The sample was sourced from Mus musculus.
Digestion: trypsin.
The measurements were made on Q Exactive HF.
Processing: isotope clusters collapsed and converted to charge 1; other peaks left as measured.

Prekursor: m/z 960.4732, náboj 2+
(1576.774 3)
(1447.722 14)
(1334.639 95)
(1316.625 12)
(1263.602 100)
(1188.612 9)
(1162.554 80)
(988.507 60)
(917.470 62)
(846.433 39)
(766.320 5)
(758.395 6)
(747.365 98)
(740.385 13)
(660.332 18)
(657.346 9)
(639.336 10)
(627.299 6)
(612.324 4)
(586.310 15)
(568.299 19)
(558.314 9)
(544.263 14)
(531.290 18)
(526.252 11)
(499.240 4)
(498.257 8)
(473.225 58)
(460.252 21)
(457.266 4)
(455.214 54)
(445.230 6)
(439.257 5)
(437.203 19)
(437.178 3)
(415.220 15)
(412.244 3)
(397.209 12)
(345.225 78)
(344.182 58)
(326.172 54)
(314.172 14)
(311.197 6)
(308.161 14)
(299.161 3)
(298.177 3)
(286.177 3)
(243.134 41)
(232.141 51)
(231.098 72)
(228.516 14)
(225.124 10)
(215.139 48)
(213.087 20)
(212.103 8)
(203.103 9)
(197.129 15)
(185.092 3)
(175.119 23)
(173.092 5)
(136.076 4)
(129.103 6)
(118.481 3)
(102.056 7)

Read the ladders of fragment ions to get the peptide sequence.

For the precursor at m/z 960.4732 in charge state 2+, the neutral mass is 1918.932 Da.

Start at 19.018 (water plus a proton) and follow the y series from the C-terminus:
y1 175.119: +156.101 = R
y2 232.141: +57.022 = G
y3 345.225: +113.084 = L/I
y4 460.252: +115.027 = D
y5 531.290: +71.038 = A
y6 660.332: +129.042 = E
y7 747.365: +87.033 = S
y8 846.433: +99.068 = V
y9 917.470: +71.037 = A
y10 988.507: +71.037 = A
y 1162.554: +174.047 = a mass that would fit S + S
y 1263.602: +101.048 = T
y 1334.639: +71.037 = A
y 1447.722: +113.083 = L/I
y 1576.774: +129.052 = E
Last y -> MH+ (whole peptide): 343.17 = unidentified residues

b series, read from the N-terminus, starting from a proton (1.007):
b2 243.134: +242.127 = perhaps E + L/I, or K + N (order unknown)
b3 344.182: +101.048 = T
b4 473.225: +129.043 = E
b5 586.310: +113.085 = L/I
b6 657.346: +71.036 = A
b7 758.395: +101.049 = T

Sequence with mass gaps: {242.127}TELAT{174.047}AAVSEADLGR. Mass does not tell L from I, so L stands for either.

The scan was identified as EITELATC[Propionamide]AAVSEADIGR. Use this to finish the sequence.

- EI: calculated 242.127, observed 242.127
- C[Propionamide]: calculated 174.046, observed 174.047
The peptide's calculated mass is 1918.931 Da.

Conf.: 0.90
Assigned peaks:
a1	102.056
internal-AT	173.092
y1	175.119
internal-TE-CO	203.103
internal-TE-H2O	213.087
a2	215.139
b2-H2O	225.124
internal-TE	231.098
y2	232.141
b2	243.134
internal-LAT	286.177
internal-ELA	314.172
b3-H2O	326.172
b3	344.182
y3	345.225
internal-TELA	415.220
a4	445.230
b4-H2O	455.214
internal-ITEL	457.266
y4	460.252
b4	473.225
y5	531.290
a5	558.314
b5-H2O	568.299
b5	586.310
b6-H2O	639.336
b6	657.346
y6	660.332
b7-H2O	740.385
y7	747.365
b7	758.395
y8	846.433
y9	917.470
y10	988.507
y11	1162.554
y12	1263.602
y13-H2O	1316.625
y13	1334.639
y14	1447.722
y15	1576.774